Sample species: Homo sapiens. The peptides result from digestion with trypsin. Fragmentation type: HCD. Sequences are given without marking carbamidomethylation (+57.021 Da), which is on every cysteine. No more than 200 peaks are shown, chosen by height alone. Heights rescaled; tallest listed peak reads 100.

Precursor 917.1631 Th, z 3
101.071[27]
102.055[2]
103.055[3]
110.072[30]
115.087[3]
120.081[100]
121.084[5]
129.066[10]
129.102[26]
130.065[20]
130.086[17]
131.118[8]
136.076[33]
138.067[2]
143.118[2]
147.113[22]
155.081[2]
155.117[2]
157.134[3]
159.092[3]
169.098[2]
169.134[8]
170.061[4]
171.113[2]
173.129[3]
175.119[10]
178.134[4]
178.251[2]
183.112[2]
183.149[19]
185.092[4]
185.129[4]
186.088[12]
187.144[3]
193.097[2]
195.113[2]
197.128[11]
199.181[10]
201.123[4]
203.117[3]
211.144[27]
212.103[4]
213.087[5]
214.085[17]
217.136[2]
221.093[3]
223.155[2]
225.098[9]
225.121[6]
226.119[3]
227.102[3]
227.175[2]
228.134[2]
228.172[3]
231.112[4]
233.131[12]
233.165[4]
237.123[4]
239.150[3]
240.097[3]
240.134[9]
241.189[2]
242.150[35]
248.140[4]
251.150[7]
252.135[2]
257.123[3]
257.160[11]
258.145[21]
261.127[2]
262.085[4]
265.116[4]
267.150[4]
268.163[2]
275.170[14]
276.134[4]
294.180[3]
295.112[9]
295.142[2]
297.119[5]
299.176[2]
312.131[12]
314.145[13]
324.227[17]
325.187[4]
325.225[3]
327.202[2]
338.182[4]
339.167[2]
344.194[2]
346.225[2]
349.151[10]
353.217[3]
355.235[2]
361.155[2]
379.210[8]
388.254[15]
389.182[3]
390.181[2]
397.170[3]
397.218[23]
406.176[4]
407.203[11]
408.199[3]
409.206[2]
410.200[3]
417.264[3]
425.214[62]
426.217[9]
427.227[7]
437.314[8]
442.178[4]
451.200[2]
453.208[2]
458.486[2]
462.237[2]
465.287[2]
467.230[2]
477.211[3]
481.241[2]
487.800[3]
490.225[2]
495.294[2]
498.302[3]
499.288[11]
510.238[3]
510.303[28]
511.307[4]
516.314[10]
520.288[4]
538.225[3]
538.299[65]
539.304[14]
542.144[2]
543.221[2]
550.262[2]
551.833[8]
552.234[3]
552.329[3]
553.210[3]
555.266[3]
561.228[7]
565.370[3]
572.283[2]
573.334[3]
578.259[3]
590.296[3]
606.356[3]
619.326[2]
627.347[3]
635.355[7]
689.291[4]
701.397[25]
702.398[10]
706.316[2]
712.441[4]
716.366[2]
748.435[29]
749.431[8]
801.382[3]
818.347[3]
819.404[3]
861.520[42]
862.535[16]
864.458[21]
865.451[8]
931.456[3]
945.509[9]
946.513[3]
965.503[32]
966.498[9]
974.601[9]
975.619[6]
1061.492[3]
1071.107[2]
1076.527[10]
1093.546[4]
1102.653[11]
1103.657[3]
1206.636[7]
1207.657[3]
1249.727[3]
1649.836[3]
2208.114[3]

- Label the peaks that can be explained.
  y1: 147.113
y2: 275.170
y3: 388.254
y4: 516.314
y6: 701.397
y7: 864.458
y8: 965.503
y10: 1206.636
b2: 201.123
b4: 425.214
b5: 538.299
b6: 635.355
b7: 748.435
b8: 861.520
b9: 974.601
b9²⁺: 487.800
b10: 1102.653
b10²⁺: 551.833
b11: 1249.727
y1-H2O: 129.102
y1-NH3: 130.086
y2-H2O: 257.160
y2-NH3: 258.145
y4-H2O: 498.302
y4-NH3: 499.288
y5-NH3: 627.347
y9-NH3: 1076.527
b2-H2O: 183.112
b4-H2O: 407.203
b5-H2O: 520.288
a2: 173.129
a4: 397.218
a5: 510.303
internal IP-CO: 183.149
internal GQ: 186.088
internal YG-CO: 193.097
internal LI-CO: 199.181
internal IP: 211.144
internal YG: 221.093
internal HI-CO: 223.155
internal SH: 225.098
internal LI: 227.175
internal M(ox)L-CO: 233.131
internal TY-CO: 237.123
internal IQ: 242.150
internal QF-CO: 248.140
internal HI: 251.150
internal QQ: 257.123
internal M(ox)L: 261.127
internal TY: 265.116
internal FF-CO: 267.150
internal QF: 276.134
internal FM(ox): 295.112
internal FF: 295.142
internal SSH: 312.131
internal GQQ: 314.145
internal IPL: 324.227
internal SHI: 338.182
internal YGQ: 349.151
internal IIQ: 355.235
internal M(ox)LQ: 389.182
internal GQQL: 427.227
internal IPLI: 437.314
internal FFM(ox): 442.178
internal YGQQ: 477.211
internal FFM(ox)L: 555.266
internal PLIIQ: 565.370
internal PLIIQF: 712.441
imm(Q): 101.071
imm(H): 110.072
imm(F): 120.081
imm(Y): 136.076
imm(F) 13C: 121.084
b4 13C: 426.217
a5 13C: 511.307
b5 13C: 539.304
y6 13C: 702.398
y8 13C: 966.498
b10 13C: 1103.657

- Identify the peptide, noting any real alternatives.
  ISSHIPLIIQFFM(ox)LQTYGQQLQK
Confidence in the match: 0.99